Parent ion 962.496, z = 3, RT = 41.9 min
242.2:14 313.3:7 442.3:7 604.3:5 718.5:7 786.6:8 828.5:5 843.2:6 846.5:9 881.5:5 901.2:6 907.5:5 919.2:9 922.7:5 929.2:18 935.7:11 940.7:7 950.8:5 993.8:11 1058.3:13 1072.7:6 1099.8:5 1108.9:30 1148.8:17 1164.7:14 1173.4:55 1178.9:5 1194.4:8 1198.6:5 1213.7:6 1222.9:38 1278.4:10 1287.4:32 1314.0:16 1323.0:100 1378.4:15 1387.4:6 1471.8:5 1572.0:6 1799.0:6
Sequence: IQAEVETEEGIDRIETLIQNAE[Carbamidomethyl]TVK (65%)
Neutral mass: 2884.466 Da
Peak identities: b(2) (242.2); b(3) (313.3); b(4) (442.3); y(5) (604.3); y(6) (718.5); y(13)++ (786.6); y(7)-H2O (828.5); y(7) (846.5); b(16)++ (907.5); y(24)-H2O+++ or y(24)-NH3+++ (919.2); y(16)++ (929.2); y(17)++ (993.8); y(18)++ (1058.3); y(9) (1072.7); y(19)-H2O++ (1099.8); y(19)++ (1108.9); y(20)++ (1173.4); y(21)-H2O++ (1213.7); y(21)++ (1222.9); y(22)-H2O++ (1278.4); y(22)++ (1287.4); y(23)-H2O++ or y(23)-NH3++ (1314.0); y(23)++ (1323.0); y(24)-NH3++ (1378.4); y(13) (1572.0)

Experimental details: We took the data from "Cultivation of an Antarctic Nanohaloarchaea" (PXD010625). Sample details: run type: fraction series; organism: Candidatus Nanohaloarchaeum antarcticus with Halorubrum lacusprofundi (enrichment co-culture); material: cells (whole cell protein extract); extract: SDS-PAGE gel slice, in-gel trypsin digest; fraction: gel slice 52-95 kDa. The digest was prepared with trypsin. MS/MS acquired on Orbitrap Fusion Lumos. Expect fragment mass errors of up to 0.5 m/z.